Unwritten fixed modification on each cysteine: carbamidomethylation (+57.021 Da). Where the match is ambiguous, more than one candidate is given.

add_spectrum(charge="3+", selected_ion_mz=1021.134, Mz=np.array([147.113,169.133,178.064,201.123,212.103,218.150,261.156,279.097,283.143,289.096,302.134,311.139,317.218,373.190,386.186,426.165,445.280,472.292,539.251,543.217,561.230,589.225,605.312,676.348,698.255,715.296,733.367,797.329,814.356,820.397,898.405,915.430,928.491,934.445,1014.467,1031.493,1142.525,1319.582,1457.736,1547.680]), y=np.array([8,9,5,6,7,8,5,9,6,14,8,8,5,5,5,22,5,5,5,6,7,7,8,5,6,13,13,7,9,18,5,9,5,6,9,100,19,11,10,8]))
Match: YDFYINVCGPVSVDLCQPNSGACQVAK - 0.99
PTMs: only the fixed ones | Calculated mass: 3060.3780 Da
Assignments: y1 +K = 147.11, y2 +A = 218.15, y3 +V = 317.22, y4 +Q = 445.28, y5 +C = 605.31, y6 +A = 676.35, y7 +G = 733.37, y8 +S = 820.40, y9 +N = 934.45, y10 +P = 1031.49, y12 +CQ = 1319.58, y14 +DL = 1547.68, b2 +YD = 279.10, b3 +F = 426.17, b4 +Y = 589.23, b7 +INV = 915.43, y2-NH3 = 201.12, y10-NH3 = 1014.47, y11-NH3 = 1142.53, b7-NH3 = 898.41, a4 = 561.23, int PN = 212.10, int FY-CO = 283.14, int CQ = 289.10, int SVD = 302.13, int FY = 311.14, int DFYI = 539.25

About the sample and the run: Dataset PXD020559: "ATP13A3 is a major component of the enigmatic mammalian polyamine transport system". Source species: Cricetulus griseus. Recorded for this sample: strain: CHO cells; material: cells; extract: membrane fraction. The proteins underwent trypsin digestion. Data acquired on Q Exactive HF. Where isotope peaks gave a fragment's charge, it was converted to its singly charged m/z.